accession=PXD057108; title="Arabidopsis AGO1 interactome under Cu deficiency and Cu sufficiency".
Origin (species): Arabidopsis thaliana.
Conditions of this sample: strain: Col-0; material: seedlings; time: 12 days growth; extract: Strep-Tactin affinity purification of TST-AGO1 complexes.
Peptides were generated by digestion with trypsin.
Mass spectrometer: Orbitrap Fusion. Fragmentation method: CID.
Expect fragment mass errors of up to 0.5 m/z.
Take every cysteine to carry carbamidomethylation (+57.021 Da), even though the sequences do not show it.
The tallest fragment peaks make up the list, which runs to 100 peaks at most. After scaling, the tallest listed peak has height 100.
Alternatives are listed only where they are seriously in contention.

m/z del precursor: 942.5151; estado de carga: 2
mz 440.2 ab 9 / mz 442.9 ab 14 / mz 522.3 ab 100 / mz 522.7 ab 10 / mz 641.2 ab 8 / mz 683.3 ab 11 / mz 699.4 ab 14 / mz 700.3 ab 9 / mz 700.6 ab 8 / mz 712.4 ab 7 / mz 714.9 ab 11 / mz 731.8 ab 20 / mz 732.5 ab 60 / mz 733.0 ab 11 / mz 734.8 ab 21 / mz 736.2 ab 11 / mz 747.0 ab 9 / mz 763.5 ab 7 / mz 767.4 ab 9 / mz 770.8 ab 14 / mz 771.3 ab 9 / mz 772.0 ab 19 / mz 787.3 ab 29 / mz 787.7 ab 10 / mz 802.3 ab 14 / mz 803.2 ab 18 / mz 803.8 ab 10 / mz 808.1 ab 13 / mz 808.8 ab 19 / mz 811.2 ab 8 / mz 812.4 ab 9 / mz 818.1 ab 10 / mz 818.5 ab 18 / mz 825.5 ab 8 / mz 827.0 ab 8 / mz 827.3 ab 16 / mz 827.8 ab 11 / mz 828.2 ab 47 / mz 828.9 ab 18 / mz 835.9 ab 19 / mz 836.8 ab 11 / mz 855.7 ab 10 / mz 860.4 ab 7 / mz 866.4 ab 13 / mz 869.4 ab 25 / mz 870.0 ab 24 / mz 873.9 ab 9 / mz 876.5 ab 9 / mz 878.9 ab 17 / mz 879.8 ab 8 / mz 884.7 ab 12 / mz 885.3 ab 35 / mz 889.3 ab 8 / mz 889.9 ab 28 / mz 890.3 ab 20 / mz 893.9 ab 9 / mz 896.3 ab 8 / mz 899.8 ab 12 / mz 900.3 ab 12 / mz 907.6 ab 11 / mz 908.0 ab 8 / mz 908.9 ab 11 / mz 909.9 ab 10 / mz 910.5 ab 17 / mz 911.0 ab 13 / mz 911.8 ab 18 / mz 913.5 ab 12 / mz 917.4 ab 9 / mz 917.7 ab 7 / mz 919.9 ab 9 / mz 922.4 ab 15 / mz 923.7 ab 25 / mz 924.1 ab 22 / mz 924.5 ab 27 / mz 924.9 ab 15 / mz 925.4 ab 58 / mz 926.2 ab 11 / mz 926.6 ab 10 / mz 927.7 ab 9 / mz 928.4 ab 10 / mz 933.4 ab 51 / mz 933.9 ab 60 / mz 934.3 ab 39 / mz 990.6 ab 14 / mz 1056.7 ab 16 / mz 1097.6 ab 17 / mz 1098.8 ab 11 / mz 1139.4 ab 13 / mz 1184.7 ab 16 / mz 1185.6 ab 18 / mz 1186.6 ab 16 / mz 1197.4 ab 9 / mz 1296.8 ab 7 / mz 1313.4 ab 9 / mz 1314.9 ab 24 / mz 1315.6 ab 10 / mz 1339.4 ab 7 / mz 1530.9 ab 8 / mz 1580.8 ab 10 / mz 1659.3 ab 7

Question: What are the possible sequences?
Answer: NVEKVEEIRSPQTINK
P(correct): 99%

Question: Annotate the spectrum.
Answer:
787.3	y7
1056.7	y9 +IR
1185.6	y10 +E
1314.9	y11 +E
885.3	y15 2+
699.4	b6
828.2	b7 +E
1097.6	b9 +IR
1184.7	b10 +S
1296.8	y11-H2O
924.5	b8-NH3
933.9	parent-H2O 2+
1186.6	y10 isotope

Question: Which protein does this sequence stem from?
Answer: Chorismate synthase (CBE1, Q56YR0), residues 464 to 479; it is shared, with other genes numbering 5.

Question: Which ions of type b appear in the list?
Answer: b6, b7, b9 and b10.

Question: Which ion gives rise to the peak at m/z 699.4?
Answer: The annotation at m/z 699.4 is b6, which stands for the first 6 residues (NVEKVE), charge 1+.

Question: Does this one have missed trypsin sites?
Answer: The peptide has 2, after K4 and R9.